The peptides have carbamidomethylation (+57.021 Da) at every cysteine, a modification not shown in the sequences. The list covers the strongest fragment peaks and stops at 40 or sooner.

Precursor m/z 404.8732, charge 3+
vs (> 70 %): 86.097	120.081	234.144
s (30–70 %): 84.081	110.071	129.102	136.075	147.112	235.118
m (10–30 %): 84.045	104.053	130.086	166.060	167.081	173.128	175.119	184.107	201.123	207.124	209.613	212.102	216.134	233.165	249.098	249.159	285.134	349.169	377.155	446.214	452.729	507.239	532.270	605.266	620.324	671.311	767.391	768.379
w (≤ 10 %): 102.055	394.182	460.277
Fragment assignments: 84.05: imm(E-H2O); 84.08: imm(K-NH3); 86.10: imm(L/I); 102.06: imm(E); 104.05: imm(M); 110.07: imm(H); 129.10: y1-H2O; 130.09: y1-NH3; 147.11: y1; 249.10: b2-NH3; 377.16: b3-NH3; 394.18: b3; 460.28: y4; 605.27: b5-NH3
Best match: QHQLDMEALK, 90%
Formula: C51H85N15O17S | Monoisotopic mass: 1211.5969 Da | Matched intensity: 40% | Bonds covered: 3 of 9 | Neutral mass: 1211.598 Da | Stretches of unproven order: Q1-Q3, L4-M6, E7-L9

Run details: Sample species: Mus musculus. Anti-Anks3 immunoprecipitation with Protein G magnetic beads; SDS-PAGE, 75 kDa band excised, in-gel reduction, alkylation and trypsin digestion; nanoACQUITY C18 nanoLC, Orbitrap HCD MS/MS, label-free quantitation, triplicate injections. Sample conditions: strain: Pkd1 flox/flox; Pax8rtTA; TetOCre; material: primary kidney cell culture; extract: anti-Anks3 immunoprecipitate, 75 kDa gel band. Cleaved with trypsin. Data were collected on Q Exactive Plus.